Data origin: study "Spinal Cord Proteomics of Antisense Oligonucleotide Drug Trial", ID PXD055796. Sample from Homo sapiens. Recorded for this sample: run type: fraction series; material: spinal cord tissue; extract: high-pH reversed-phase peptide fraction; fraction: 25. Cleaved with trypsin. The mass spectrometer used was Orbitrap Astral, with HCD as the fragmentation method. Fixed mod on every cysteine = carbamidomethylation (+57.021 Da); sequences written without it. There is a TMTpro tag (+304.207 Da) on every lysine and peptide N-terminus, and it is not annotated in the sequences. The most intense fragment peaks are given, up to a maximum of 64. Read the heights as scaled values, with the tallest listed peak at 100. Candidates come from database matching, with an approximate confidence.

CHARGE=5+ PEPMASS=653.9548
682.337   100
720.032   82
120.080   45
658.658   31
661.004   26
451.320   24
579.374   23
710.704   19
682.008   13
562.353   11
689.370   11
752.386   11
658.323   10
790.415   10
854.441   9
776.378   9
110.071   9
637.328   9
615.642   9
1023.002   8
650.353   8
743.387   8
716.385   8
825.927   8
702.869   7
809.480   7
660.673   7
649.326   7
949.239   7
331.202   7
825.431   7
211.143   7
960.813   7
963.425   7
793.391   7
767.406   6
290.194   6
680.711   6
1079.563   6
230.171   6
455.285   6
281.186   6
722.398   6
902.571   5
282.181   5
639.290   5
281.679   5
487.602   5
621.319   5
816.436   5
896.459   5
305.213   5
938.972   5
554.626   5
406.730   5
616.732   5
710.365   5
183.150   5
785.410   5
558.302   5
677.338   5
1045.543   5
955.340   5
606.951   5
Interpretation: KGDTFSCM(ox)VGHEALPLAFTQK (prob. 99%)
PTMs: oxidation on M8
Mass error: -2.5 ppm
Matched intensity: 62%
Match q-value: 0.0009
Protein: Immunoglobulin heavy constant alpha 1 (IGHA1, P01876)
Organism: Homo sapiens
Precursor neutral mass: 3264.738 Da
Peak annotations:
Imm-H 110.071
Imm-F 120.080
internal-LP-CO 183.150
internal-LP 211.143
y2-NH3²⁺ 281.679
internal-ALP 282.181
y2²⁺ 290.194
cleaved tag 305.213
y1 451.320
b3²⁺ 455.285
y2-NH3 562.353
y2 579.374
b11³⁺ 615.642
precursor-H2O⁵⁺ 650.353
b12³⁺ 658.658
b13³⁺ 682.337
b7²⁺ 702.869
b14³⁺ 720.032
b15³⁺ 752.386
b8²⁺ 776.378
y4-H2O 809.480
b9²⁺ 825.927
b10²⁺ 854.441
b19³⁺ 896.459
b13²⁺ 1023.002
b14²⁺ 1079.563